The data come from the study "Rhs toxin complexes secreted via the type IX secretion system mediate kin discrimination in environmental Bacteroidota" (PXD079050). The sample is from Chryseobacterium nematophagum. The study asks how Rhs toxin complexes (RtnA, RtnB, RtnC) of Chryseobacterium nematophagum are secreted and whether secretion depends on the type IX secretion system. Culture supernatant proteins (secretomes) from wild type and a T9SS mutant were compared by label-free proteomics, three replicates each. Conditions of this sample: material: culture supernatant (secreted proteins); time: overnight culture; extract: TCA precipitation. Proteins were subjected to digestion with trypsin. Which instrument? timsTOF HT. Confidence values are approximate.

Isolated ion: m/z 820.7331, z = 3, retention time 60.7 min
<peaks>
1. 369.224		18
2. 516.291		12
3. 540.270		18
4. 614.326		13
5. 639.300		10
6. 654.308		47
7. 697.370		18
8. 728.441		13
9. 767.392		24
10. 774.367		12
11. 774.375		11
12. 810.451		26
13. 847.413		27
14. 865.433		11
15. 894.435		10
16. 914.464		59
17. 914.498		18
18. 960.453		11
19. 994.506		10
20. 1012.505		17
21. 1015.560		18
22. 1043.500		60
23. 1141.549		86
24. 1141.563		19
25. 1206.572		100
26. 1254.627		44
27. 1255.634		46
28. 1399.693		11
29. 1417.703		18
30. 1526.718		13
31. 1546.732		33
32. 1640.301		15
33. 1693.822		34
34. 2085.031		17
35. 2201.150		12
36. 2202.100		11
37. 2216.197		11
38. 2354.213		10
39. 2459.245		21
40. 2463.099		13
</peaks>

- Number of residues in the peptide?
  Residue count: 20.

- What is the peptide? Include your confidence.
  YPHVTVISDEIYEFINYETK (99%)

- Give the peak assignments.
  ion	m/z
y9	1206.572
b10	1141.549
y8	1043.500
y7	914.464
y5	654.308
b11 M+1	1255.634
b11	1254.627
b14	1693.822
b13	1546.732
b14^2	847.413
b7	810.451
y6	767.392
b12	1417.703
y4	540.270
b6	697.370
b9	1012.505
b12-18	1399.693
b9-18	994.506